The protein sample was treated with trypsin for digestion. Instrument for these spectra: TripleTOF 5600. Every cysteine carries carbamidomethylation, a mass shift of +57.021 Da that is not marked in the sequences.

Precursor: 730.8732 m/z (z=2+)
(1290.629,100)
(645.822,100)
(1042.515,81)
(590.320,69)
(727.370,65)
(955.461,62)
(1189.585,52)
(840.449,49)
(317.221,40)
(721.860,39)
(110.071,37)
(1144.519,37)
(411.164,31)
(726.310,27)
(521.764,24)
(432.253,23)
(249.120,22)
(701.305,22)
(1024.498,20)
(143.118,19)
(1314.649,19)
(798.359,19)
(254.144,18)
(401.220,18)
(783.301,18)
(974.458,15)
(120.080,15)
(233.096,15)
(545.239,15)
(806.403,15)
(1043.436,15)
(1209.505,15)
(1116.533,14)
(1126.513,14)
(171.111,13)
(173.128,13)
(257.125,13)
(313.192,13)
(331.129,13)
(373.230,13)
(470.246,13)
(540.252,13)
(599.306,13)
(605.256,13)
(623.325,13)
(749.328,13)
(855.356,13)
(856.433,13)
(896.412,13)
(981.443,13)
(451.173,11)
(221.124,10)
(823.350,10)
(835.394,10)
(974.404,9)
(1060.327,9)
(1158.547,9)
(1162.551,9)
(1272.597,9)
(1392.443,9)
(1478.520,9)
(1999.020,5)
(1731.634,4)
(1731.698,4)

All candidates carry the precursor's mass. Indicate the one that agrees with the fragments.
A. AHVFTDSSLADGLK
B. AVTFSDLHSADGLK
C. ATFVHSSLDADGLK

B (AVTFSDLHSADGLK). How many b and y ions match? 4 for A, 13 for B and 6 for C.

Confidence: 0.99
Interpreted peaks: imm H at 110.07 | imm F at 120.08 | a2 at 143.12 | b2 at 171.11 | y3 at 317.22 | b4-18 at 401.22 | int(HSAD) at 411.16 | y4 at 432.25 | y10^2 at 521.76 | y6 at 590.32 | y12^2 at 645.82 | precursor-18^2 at 721.86 | y7 at 727.37 | y8 at 840.45 | y10-18 at 1024.50 | y10 at 1042.52 | a11 at 1116.53 | b11-18 at 1126.51 | b11 at 1144.52 | y11 at 1189.59 | y12-18 at 1272.60 | y12 at 1290.63 | b13 at 1314.65